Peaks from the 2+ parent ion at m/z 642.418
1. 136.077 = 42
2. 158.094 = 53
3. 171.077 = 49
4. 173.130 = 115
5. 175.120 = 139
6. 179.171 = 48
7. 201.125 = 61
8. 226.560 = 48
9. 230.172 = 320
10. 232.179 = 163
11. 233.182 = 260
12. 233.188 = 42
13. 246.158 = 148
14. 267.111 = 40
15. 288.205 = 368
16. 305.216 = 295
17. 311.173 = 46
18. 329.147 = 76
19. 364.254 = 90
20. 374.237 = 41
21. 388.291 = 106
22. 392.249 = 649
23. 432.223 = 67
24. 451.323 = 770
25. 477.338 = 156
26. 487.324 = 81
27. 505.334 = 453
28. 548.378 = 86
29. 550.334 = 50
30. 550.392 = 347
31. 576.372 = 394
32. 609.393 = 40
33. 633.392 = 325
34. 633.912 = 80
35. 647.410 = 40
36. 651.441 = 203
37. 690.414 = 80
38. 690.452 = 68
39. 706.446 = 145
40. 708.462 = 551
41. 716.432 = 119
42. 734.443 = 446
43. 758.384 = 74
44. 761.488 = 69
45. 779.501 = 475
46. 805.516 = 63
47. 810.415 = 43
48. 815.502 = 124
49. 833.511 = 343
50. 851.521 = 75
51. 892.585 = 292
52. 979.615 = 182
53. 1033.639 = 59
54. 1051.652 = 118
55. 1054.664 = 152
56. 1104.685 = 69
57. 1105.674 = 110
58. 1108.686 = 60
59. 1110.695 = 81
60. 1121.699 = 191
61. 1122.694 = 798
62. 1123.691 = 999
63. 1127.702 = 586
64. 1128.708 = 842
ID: (tmtpro)-SLAVASK(tmtpro) 65%; alternatively anything else 35%
Fragment matches:
| m/z | ion |
|---|---|
| 451.323 | y1 +K(tmtpro) |
| 609.393 | y3 +AS |
| 708.462 | y4 +V |
| 779.501 | y5 +A |
| 892.585 | y6 +L |
| 392.249 | b1 +(tmtpro)-S |
| 505.334 | b2 +L |
| 576.372 | b3 +A |
| 833.511 | b6 +VAS |
| 690.452 | y4-H2O |
| 761.488 | y5-H2O |
| 487.324 | b2-H2O |
| 815.502 | b6-H2O |
| 364.254 | a1 |
| 477.338 | a2 |
| 548.378 | a3 |
| 805.516 | a6 |
| 305.216 | intact tag |

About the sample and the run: Organism: Mus musculus. Recorded for this sample: run type: fraction series; material: hippocampus; fraction: 9. Digest: trypsin. Spectra from Orbitrap Exploris 480, fragmentation method HCD.